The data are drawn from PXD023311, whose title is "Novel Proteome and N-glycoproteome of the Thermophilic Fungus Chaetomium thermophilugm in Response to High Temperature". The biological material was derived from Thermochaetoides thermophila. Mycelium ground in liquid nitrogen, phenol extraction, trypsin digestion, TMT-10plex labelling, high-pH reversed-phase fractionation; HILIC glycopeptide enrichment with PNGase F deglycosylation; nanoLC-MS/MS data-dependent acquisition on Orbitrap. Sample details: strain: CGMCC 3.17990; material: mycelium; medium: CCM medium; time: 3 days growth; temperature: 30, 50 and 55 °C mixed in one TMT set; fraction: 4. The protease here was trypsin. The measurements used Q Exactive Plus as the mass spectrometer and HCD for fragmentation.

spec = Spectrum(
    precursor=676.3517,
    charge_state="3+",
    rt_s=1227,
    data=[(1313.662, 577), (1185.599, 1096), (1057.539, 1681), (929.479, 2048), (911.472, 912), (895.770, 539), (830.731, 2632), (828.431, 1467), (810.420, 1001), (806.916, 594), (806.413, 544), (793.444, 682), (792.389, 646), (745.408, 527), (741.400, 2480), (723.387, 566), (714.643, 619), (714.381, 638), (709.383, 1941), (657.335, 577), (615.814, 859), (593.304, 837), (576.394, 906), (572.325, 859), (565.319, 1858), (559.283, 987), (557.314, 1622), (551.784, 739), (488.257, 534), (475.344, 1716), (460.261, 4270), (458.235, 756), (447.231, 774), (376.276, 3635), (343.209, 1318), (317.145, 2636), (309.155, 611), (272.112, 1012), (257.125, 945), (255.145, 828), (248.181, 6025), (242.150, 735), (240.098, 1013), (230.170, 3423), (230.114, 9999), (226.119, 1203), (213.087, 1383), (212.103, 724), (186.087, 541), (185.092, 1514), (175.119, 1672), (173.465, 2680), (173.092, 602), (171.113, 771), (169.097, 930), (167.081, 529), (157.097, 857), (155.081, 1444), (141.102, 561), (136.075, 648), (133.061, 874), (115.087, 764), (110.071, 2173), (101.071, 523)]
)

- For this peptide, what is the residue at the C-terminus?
  Asparagine, i.e. N.

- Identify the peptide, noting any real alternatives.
  * (+229.16)-TEPPSSTQQQLQGVSPN 99%

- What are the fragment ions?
  101.071 is Imm-Q, 133.061 is y1, 212.103 is y2-H2O, 213.087 is y2-NH3, 230.114 is y2, 230.170 is intact tag, 317.145 is y3, 460.261 is b2, 557.314 is b3, 714.381 is y7, 723.387 is b5-H2O, 741.400 is b5, 810.420 is b6-H2O, 828.431 is b6, 911.472 is b7-H2O, 929.479 is b7, 1057.539 is b8, 1185.599 is b9, 1313.662 is b10

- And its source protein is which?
  non-specific serine/threonine protein kinase (CTHT_0023350, G0S4S4, Chaetomium thermophilum), residues 311 to 327.